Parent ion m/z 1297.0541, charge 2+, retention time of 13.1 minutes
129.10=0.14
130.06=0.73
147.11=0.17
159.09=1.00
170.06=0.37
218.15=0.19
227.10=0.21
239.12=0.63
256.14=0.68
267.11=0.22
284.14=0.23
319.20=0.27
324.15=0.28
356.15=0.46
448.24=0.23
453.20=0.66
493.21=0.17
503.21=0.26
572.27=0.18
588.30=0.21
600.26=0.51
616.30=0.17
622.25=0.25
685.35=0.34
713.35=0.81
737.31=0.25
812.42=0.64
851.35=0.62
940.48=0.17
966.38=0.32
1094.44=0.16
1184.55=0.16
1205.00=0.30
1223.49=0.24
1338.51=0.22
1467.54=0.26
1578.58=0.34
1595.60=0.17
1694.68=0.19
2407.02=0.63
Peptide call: WPPEEFLVQEDEQDNC[+57.0215]EETAK
Assignment confidence: firm, 99%
PTMs: carbamidomethylation on C16
Molecular formula: C111H161N27O43S
Calculated mass: 2592.0962 Da
Precursor error: -1.0 ppm
Explained intensity: 69%
Bonds covered: 15 of 20
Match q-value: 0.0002
Annotated peaks:
- y1, 147.11
- y2, 218.15
- y3, 319.20
- y4, 448.24
- y6, 737.31
- y7, 851.35
- y8, 966.38
- y9, 1094.44
- y10, 1223.49
- y11, 1338.51
- y12, 1467.54
- y13, 1595.60
- y14, 1694.68
- y20, 2407.02
- b2, 284.14
- y1-H2O, 129.10
- y13-NH3, 1578.58
- a2, 256.14
- internal PE, 227.10
- internal PPE, 324.15
- internal PEE, 356.15
- internal PPEE, 453.20
- internal PEEF, 503.21
- internal PPEEF, 600.26
- internal PEEFL, 616.30
- internal PPEEFL, 713.35
- W immonium, 159.09

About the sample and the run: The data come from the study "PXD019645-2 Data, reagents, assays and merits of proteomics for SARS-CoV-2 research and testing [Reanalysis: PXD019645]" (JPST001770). Cleavage enzyme: trypsin. Instrument of acquisition: Orbitrap Fusion Lumos.